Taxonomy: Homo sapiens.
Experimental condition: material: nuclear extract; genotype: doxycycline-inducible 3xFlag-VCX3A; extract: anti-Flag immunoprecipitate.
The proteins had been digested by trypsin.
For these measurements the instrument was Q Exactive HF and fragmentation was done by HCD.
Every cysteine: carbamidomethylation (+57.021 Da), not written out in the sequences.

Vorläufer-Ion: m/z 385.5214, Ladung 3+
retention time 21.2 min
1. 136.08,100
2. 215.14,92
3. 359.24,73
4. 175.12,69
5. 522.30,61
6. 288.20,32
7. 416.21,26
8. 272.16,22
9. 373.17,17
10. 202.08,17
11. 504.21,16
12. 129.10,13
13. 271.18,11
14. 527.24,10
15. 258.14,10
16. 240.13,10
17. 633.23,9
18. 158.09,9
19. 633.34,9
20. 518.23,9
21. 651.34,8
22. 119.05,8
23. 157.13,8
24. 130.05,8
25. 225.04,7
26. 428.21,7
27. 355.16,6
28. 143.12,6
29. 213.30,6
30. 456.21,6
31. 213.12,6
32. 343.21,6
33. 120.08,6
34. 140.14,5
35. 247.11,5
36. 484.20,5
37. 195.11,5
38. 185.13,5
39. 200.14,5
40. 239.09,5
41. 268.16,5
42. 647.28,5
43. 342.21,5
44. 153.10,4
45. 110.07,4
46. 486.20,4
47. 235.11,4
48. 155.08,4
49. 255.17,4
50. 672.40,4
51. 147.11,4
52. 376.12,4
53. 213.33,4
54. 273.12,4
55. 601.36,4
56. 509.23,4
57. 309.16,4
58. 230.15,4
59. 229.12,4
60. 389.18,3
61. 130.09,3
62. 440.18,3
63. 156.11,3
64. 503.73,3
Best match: KEDMEYALR (prob. 0.99)
Modifications: none | Formula: C49H79N13O17S | Error: -1.2 ppm | Backbone bonds with an ion: 7 of 8 | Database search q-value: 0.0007 | Species: Homo sapiens | Observed mass: 1153.542 Da | Order not shown by the fragments: K1-E2
Matched peaks: {"imm(Y)": 136.08, "internal-AL-28": 157.13, "y1-17": 158.09, "y1": 175.12, "internal-AL": 185.13, "a2": 230.15, "internal-YA": 235.11, "b2-18": 240.13, "b2": 258.14, "y2-17": 271.18, "y2": 288.20, "y3-17": 342.21, "b3-18": 355.16, "y3": 359.24, "b3": 373.17, "internal-EDM": 376.12, "b4-18": 486.20, "b4": 504.21, "y4": 522.30, "y5-18": 633.34, "y5": 651.34}